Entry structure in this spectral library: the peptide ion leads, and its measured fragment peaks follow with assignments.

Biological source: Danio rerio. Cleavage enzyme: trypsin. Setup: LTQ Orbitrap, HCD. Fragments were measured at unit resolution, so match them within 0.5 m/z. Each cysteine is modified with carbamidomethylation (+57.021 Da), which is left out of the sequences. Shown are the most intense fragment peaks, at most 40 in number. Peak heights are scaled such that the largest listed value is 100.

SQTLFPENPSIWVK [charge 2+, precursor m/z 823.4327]
136.1;12
215.3;13
216.1;32 "b2"
219.2;23
256.2;13
299.2;31 "b3-H2O"
300.2;11
317.1;27 "b3"
318.2;13
384.2;12
394.2;11
412.2;34 "b4-H2O"
430.2;11 "b4"
432.2;14 "y3"
446.3;23
456.9;10
552.1;10
559.5;10
567.4;10
609.0;11 "y10++"
620.2;16
676.5;14
690.0;20
709.8;10
716.1;11 "y12++"
719.9;10
722.5;11
729.3;30 "y6"
767.9;13
805.4;18
806.4;12
825.5;11 "y7-H2O"
843.5;11 "y7"
923.2;16
985.8;10
1069.5;100 "y9"
1070.5;43 "y9 isotope"
1112.1;19
1216.6;44 "y10"
1217.6;26 "y10 isotope"
Confidence: 99%